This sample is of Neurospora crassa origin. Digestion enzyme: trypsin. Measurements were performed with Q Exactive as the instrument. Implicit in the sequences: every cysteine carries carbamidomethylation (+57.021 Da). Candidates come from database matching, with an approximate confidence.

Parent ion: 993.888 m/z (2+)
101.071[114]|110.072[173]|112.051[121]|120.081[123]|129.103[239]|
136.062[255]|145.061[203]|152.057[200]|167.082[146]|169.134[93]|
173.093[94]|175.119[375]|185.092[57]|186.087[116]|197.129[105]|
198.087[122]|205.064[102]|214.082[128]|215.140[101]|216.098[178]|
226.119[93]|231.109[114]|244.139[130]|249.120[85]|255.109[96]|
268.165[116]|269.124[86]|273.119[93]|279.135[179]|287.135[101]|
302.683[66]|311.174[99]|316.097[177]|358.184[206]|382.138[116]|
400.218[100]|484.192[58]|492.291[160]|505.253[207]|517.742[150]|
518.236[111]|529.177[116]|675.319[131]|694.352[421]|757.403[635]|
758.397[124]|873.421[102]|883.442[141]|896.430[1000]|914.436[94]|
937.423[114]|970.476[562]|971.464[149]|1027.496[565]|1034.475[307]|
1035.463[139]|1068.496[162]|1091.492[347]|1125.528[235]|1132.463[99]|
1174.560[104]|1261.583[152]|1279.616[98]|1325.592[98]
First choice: SGSQGM[Oxidation]SFGPPTSM[Oxidation]FNS[Phospho]R (almost certain)
Modified residues: oxidation on M6, oxidation on M14 and phosphorylation on S17
Formula: C78H120N23O32PS2
Calculated mass: 1985.7649 Da
Share of listed intensity explained: 24%
Bond coverage: 3 of 17
From protein: MIF4G domain-containing protein (NCU07868, U9WGE0)
Organism: Neurospora crassa
Neutral mass: 1985.761 Da
Order not shown by the fragments: S1-G2, S3-G9, P10-S17
Explained peaks: y1 175.119, y9 1132.463, b2 145.061, y2-H3PO4 244.139, y3-H3PO4 358.184, y4-H3PO4 505.253, y8-H3PO4 937.423, y9-H3PO4 1034.475, y9-H3PO4(2+) 517.742, y10-H3PO4 1091.492, y12-H3PO4 1325.592, b3-H2O 214.082, int GSQ-H2O 255.109, int GSQ 273.119, imm(Q) 101.071, imm(F) 120.081